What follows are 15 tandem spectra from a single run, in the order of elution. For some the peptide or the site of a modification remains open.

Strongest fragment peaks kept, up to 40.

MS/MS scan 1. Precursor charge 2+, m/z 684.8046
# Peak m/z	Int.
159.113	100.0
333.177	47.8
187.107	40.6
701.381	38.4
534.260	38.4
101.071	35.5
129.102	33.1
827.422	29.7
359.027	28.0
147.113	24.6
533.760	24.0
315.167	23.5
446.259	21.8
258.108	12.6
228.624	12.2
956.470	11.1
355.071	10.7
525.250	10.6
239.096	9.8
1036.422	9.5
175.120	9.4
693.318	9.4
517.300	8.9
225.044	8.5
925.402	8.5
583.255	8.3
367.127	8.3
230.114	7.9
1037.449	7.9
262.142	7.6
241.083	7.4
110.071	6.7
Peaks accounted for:
ion	m/z
y1 +K	147.113
y2 +D	262.142
y3 +A	333.177
y4 +I	446.259
y5 +A	517.300
y7 +PS	701.381
y9 +GS(+79.97)	925.402
b2 +SV	187.107
b3 +Q	315.167
b10	1036.422
y1-H2O	129.102
y9-H3PO4	827.422
y10-H3PO4	956.470
a2	159.113
internal QE-CO	230.114
internal QE	258.108
immonium Q	101.071
Best hit: SVQEGS(+79.97)PSAIADK
Certainty: 0.99
PTMs: phosphorylation on S6
Elemental formula: C53H90N15O25P
Theoretical neutral mass: 1367.5970 Da
Precursor mass error: -1.7 ppm
From protein: Rab-GAP TBC domain-containing protein (tbc-16, Q20600)

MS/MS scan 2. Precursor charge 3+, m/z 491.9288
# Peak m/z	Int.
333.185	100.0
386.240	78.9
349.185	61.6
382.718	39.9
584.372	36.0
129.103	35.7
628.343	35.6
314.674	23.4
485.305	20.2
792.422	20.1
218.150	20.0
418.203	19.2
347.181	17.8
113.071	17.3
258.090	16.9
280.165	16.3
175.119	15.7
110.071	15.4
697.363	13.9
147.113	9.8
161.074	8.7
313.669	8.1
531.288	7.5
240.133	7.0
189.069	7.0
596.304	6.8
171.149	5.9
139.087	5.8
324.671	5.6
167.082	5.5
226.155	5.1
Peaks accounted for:
ion	m/z
y1 +K	147.113
y2 +A	218.150
y4 +PA	386.240
y5 +V	485.305
y6 +V	584.372
b2 +KP	226.155
y1-H2O	129.103
b6-H3PO4	596.304
b7-H3PO4++	347.181
b8-H3PO4	792.422
internal PAA	240.133
Best hit: KPETAS(+79.97)PVVVPAAK
Certainty: 0.90
Close rivals: KPET(+79.97)ASPVVVPAAK (confidence 0.10)
Localization is not certain.
PTMs: phosphorylation on S6
Elemental formula: C63H109N16O22P
Theoretical neutral mass: 1472.7640 Da
Precursor mass error: +0.4 ppm
From protein: Nuclear Pore complex Protein (npp-9, Q86G90)

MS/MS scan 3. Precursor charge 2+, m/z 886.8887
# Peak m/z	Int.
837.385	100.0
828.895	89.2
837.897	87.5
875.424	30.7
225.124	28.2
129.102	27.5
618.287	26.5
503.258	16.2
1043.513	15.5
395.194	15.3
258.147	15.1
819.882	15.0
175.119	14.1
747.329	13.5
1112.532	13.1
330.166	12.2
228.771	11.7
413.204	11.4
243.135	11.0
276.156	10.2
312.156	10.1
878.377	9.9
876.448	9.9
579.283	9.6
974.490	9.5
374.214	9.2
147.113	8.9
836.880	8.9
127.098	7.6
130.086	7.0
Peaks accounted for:
ion	m/z
y1 +R	175.119
y3 +AQ	374.214
y4 +E	503.258
y5 +D	618.287
y6 +E	747.329
y7 +K	875.424
y8 +V	974.490
b2 +(+42.01)-SL	243.135
b3 +S	330.166
y9-H3PO4	1043.513
b2-H2O	225.124
b3-H2O	312.156
b4-H2O	413.204
p-H3PO4++	837.897
p-NH3++	878.377
internal KE	258.147
Best hit: (+42.01)-SLSTNSS(+79.97)VKEDEAQR
Certainty: 0.85
Close rivals: (+42.01)-SLSTNS(+79.97)SVKEDEAQR (confidence 0.05)
Localization is not certain.
PTMs: acetylation on the N-terminus and phosphorylation on S7
Elemental formula: C67H114N21O33P
Theoretical neutral mass: 1771.7626 Da
Precursor mass error: +0.2 ppm
From protein: Protein kinase C-like 2 (pkc-2, P90980)

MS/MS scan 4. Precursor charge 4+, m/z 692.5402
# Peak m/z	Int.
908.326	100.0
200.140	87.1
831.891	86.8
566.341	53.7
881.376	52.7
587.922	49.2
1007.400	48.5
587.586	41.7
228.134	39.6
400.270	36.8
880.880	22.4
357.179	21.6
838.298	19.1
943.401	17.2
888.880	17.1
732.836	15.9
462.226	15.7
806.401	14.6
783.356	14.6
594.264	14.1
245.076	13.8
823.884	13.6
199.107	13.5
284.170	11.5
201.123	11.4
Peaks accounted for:
ion	m/z
y3 +PKR	400.270
y7++	462.226
y14++	880.880
y14+++	587.586
b8	908.326
b9 +V	1007.400
y5-H3PO4	566.341
y12-H3PO4++	732.836
y13-H3PO4++	783.356
y14-H3PO4++	831.891
b9-CH4SO	943.401
internal PT	199.107
internal ED	245.076
y14+++ isotope	587.922
Best hit: KM(+15.99)EDSEDGVPTYC(+57.02)SNDMKPS(+79.97)PKR
Certainty: 0.90
PTMs: oxidation on M2, carbamidomethylation on C13 and phosphorylation on S20
Elemental formula: C109H176N31O45PS3
Theoretical neutral mass: 2766.1336 Da
Precursor mass error: -0.7 ppm
From protein: JNK-interacting protein (unc-16, P34609)

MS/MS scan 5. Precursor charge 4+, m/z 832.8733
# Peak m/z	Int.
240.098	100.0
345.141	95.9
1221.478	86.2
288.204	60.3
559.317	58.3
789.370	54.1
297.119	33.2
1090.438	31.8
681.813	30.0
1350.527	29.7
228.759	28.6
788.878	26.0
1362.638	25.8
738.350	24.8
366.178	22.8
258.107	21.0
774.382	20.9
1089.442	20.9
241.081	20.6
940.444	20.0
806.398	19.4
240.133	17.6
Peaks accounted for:
ion	m/z
y6	559.317
y13	1362.638
y13++	681.813
y14++ +I	738.350
y15++ +T	788.878
b2 +EQ	258.107
b2-H2O	240.098
b2-NH3	241.081
b3-H2O	297.119
b20-NH3++	1090.438
Best hit: EQGPPSTIKESSES(+79.97)SQTIDDNDSEKGGGQLK
Certainty: 0.10
Close rivals: EQGPPSTIKESS(+79.97)ESSQTIDDNDSEKGGGQLK (confidence 0.10); EQGPPSTIKES(+79.97)SESSQTIDDNDSEKGGGQLK (confidence 0.10); EQGPPS(+79.97)TIKESSESSQTIDDNDSEKGGGQLK (confidence 0.10)
Localization is not certain.

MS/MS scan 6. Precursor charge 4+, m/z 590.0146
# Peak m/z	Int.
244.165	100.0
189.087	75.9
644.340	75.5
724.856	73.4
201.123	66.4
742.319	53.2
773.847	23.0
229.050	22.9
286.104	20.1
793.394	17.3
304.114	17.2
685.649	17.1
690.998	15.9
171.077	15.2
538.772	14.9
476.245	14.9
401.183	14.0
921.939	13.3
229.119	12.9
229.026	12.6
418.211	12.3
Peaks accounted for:
ion	m/z
y2 +PK	244.165
y6	742.319
y13++	773.847
b2 +TS	189.087
b3 +D	304.114
y6-H3PO4	644.340
y10-H3PO4++	538.772
y13-H3PO4++	724.856
y14-H3PO4++	793.394
y16-H3PO4++	921.939
b2-H2O	171.077
b3-H2O	286.104
internal DL-CO	201.123
internal DL	229.119
Best hit: TSDLEQHPFQHGTHPAYS(+79.97)PK
Certainty: 0.90
PTMs: phosphorylation on S18
Elemental formula: C101H146N29O35P
Theoretical neutral mass: 2356.0274 Da
Precursor mass error: +0.8 ppm
From protein: Moesin/ezrin/radixin homolog 1 (frm-1, G5EEG8)

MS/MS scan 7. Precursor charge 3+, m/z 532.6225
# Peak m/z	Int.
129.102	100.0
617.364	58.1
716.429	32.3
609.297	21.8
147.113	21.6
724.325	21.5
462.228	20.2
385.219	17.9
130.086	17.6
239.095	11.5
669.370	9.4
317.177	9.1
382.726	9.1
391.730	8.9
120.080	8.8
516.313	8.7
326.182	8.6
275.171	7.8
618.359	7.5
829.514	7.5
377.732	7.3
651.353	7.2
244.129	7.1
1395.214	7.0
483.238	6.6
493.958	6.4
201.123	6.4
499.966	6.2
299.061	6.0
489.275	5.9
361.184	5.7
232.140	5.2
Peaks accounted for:
ion	m/z
y1 +K	147.113
y2 +Q	275.171
y4 +LQ	516.313
y5 +T	617.364
y6 +V	716.429
y7 +L	829.514
b3 +ERV	385.219
y1-H2O	129.102
y1-NH3	130.086
b6-H3PO4	669.370
b7-H3PO4++	391.730
p-H3PO4+++	499.966
internal VT	201.123
Best hit: ERVS(+79.97)SKLVTLQQK
Certainty: 0.50
Close rivals: ERVSS(+79.97)KLVTLQQK (confidence 0.45)
Localization is not certain.
From protein: Phospholipid/glycerol acyltransferase domain-containing protein (acl-5, Q21812)

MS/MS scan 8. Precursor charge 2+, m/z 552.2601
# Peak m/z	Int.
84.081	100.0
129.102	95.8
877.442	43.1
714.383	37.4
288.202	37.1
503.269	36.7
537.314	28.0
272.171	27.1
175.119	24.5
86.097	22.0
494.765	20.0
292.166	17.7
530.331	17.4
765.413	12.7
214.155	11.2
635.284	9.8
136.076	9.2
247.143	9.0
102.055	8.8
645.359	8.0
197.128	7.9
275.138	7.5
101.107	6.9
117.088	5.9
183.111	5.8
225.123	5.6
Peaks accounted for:
ion	m/z
y1 +R	175.119
y2 +I	288.202
y4 +LE	530.331
y5 +D	645.359
b2 +KY	292.166
y6-H3PO4	714.383
y7-H3PO4	877.442
b2-NH3	275.138
a1	101.107
p-H3PO4++	503.269
immonium K-NH3	84.081
immonium L/I	86.097
immonium E	102.055
immonium Y	136.076
Best hit: KYS(+79.97)DLEIR
Certainty: 0.99
PTMs: phosphorylation on S3
Elemental formula: C45H75N12O18P
Theoretical neutral mass: 1102.5060 Da
Precursor mass error: -0.3 ppm
From protein: G-protein coupled receptors family 1 profile domain-containing protein (CELE_R13H7.2, A0A486WXM4)

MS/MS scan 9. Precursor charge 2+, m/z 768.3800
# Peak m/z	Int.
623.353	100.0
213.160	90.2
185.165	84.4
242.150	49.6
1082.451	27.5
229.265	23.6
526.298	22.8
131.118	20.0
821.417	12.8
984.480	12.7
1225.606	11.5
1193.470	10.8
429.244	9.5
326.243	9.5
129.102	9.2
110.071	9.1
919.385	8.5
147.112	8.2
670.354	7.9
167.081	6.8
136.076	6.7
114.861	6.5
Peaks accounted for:
ion	m/z
y1 +K	147.112
y4 +PGQ	429.244
y5 +P	526.298
y6 +P	623.353
y8 +ES(+79.97)	919.385
y9 +Y	1082.451
b2 +VI	213.160
b3 +L	326.243
y1-H2O	129.102
y8-H3PO4	821.417
y9-H3PO4	984.480
y11-H3PO4	1225.606
a2	185.165
internal LQ	242.150
immonium Y	136.076
Best hit: VILQYES(+79.97)PPPGQK
Certainty: 0.99
PTMs: phosphorylation on S7
Elemental formula: C67H107N16O23P
Theoretical neutral mass: 1534.7433 Da
Precursor mass error: +1.4 ppm
From protein: Titin homolog (ttn-1, G4SLH0)

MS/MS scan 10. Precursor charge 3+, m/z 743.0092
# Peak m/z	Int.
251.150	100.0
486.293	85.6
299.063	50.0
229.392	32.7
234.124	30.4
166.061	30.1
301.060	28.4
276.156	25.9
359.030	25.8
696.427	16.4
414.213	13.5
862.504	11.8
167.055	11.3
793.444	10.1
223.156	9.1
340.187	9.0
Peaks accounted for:
ion	m/z
y2 +EK	276.156
y4 +PL	486.293
y6 +PI	696.427
b2 +LH	251.150
b3 +Y	414.213
y8-H3PO4	862.504
a2	223.156
internal PLE	340.187
Best hit: LHYEQTADKT(+79.97)PS(+79.97)PIPLEK
Certainty: 0.75
Close rivals: LHYEQT(+79.97)ADKTPS(+79.97)PIPLEK (confidence 0.10)
Localization is not certain.
From protein: Copine family protein 2 (cpna-2, Q09221)

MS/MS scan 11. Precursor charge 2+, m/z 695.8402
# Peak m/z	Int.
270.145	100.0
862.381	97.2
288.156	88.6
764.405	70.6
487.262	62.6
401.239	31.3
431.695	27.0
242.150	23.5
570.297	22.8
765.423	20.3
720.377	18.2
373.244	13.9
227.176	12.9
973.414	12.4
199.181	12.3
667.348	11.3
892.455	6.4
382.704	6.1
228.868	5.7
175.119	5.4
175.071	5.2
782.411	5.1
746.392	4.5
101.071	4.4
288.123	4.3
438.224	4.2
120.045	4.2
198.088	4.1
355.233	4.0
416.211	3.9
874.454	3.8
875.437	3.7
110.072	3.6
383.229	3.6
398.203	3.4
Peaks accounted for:
ion	m/z
y1 +R	175.119
y4 +PSQ	487.262
y7 +PPT(+79.97)	862.381
y7++	431.695
b2 +SS	175.071
b3 +L	288.156
b4 +L	401.239
y5-H3PO4	570.297
y6-H3PO4	667.348
y7-H3PO4	764.405
y7-H3PO4++	382.704
y8-H3PO4	892.455
y8-NH3	973.414
b3-H2O	270.145
b4-H2O	383.229
a4	373.244
internal LL-CO	199.181
internal LL	227.176
internal LQ	242.150
internal LLQ	355.233
immonium Q	101.071
Best hit: SSLLQPPT(+79.97)PSQR
Certainty: 0.98
PTMs: phosphorylation on T8
Elemental formula: C56H96N17O22P
Theoretical neutral mass: 1389.6653 Da
Precursor mass error: +0.4 ppm
From protein: FHA domain-containing protein (edc-4, A0A8S4QCB9)

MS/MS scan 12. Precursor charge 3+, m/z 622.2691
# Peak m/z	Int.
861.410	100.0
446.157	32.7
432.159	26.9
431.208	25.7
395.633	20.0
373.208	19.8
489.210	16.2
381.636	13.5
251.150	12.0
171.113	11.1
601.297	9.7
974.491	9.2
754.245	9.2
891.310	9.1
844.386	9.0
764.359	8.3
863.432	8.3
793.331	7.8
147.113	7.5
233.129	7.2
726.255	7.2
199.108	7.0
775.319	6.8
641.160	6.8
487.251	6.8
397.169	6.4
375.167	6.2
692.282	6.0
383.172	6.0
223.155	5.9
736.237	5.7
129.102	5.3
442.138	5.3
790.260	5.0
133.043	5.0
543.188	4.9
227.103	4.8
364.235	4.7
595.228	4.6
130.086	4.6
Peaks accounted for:
ion	m/z
y1 +K	147.113
y3 +PE	373.208
y4 +N	487.251
y5 +N	601.297
y6 +Y	764.359
y7 +P	861.410
y7++	431.208
y8 +I	974.491
b2 +TP	199.108
b5 +C(+57.02)S(+79.97)D	641.160
b6 +I	754.245
b7 +H	891.310
b7++	446.157
y1-H2O	129.102
y1-NH3	130.086
y7-NH3	844.386
b5-H3PO4	543.188
b6-H2O	736.237
b7-H3PO4	793.331
b7-H3PO4++	397.169
a2	171.113
a6	726.255
internal IH-CO	223.155
internal PE	227.103
internal IH	251.150
internal IHI	364.235
internal PYN	375.167
internal PYNN	489.210
internal PC(+57.02)S(+79.97)DIH	790.260
immonium C(cam)	133.043
Best hit: TPC(+57.02)S(+79.97)DIHIPYNNPEK
Certainty: 0.75
Close rivals: T(+79.97)PC(+57.02)SDIHIPYNNPEK (confidence 0.25)
Localization is not certain.
From protein: Calcineurin-interacting protein 2 (cnp-2, Q9U2D6)

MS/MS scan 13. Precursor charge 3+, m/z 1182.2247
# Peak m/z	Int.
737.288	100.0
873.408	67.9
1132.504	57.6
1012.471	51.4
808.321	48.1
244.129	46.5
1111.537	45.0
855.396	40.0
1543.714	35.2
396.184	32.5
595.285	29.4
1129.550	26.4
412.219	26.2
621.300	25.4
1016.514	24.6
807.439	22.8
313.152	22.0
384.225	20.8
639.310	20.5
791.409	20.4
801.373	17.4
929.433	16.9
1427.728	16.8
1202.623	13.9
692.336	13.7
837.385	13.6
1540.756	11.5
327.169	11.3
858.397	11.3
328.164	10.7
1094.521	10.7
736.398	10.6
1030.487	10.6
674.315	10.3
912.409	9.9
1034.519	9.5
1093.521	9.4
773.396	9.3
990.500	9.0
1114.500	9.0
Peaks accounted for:
ion	m/z
y2 +PQ	244.129
y7	737.288
y8 +A	808.321
y12	1132.504
y17	1543.714
b3 +AQQ	328.164
b9	873.408
y3-H3PO4	327.169
y7-H3PO4	639.310
y12-H3PO4	1034.519
y12-H2O	1114.500
b9-H2O	855.396
internal PSAG	313.152
internal PSAGV	412.219
Best hit: AQQSQSSGVPGTNTTTQGATVPSAGVPAGVAPGGTT(+79.97)PQ
Certainty: 0.55

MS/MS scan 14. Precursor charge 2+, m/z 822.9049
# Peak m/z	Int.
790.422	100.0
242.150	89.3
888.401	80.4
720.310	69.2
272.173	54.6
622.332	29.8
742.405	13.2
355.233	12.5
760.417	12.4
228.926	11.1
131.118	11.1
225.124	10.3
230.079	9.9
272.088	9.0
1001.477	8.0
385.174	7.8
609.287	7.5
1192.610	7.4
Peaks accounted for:
ion	m/z
y2 +PR	272.173
y6	720.310
y8 +PA	888.401
y9 +L	1001.477
b2 +IQ	242.150
b3 +L	355.233
y6-H3PO4	622.332
y8-H3PO4	790.422
y12-H3PO4	1192.610
b2-NH3	225.124
Best hit: IQLSDSLPAPPSS(+79.97)PR
Certainty: 0.85
PTMs: phosphorylation on S13
Elemental formula: C68H114N19O26P
Theoretical neutral mass: 1643.7920 Da
Precursor mass error: +2.0 ppm
From protein: S phase cyclin A-associated protein in the endoplasmic reticulum N-terminal domain-containing protein (scpr-1, G5EGE8)

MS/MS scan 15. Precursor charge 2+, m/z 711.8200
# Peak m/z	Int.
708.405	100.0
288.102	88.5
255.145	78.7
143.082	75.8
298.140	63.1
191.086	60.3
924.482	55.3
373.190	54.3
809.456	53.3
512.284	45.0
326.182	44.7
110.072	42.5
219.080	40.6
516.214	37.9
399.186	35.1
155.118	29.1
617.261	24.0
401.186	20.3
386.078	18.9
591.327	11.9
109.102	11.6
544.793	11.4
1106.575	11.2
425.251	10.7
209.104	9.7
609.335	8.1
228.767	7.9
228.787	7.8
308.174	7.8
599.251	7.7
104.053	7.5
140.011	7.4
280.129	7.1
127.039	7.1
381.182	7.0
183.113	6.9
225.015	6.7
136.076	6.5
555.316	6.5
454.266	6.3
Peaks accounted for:
ion	m/z
y2 +HV	255.145
y3 +A	326.182
y4 +V	425.251
y5 +S	512.284
y7 +PV	708.405
y8 +T	809.456
y9 +D	924.482
b2 +SM	219.080
b3 +S(+79.97)	386.078
y3-H2O	308.174
y11-H3PO4	1106.575
b3-H3PO4	288.102
b4-H3PO4	401.186
b5-H3PO4	516.214
b6-H3PO4	617.261
a2	191.086
internal AH	209.104
internal PVSVA	454.266
internal PVSVAH	591.327
immonium M	104.053
immonium H	110.072
Best hit: SMS(+79.97)LDTPVSVAHV
Certainty: 0.95
PTMs: phosphorylation on S3
Elemental formula: C57H96N15O23PS
Theoretical neutral mass: 1421.6262 Da
Precursor mass error: -0.5 ppm
From protein: Calcium-transporting ATPase (mca-3, Q95XP5)

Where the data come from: Sample source (organism): Caenorhabditis elegans. Experimental condition: material: whole animals, neuronal proteins labelled by TurboID; genotype: pan-neuronal pkc-1(A160E) gain of function; pan-neuronal TurboID; time: young adult; extract: streptavidin-enriched proteins, phosphopeptides. Digestion of the proteins employed trypsin. Fragmentation by HCD; spectra measured on Q Exactive HF.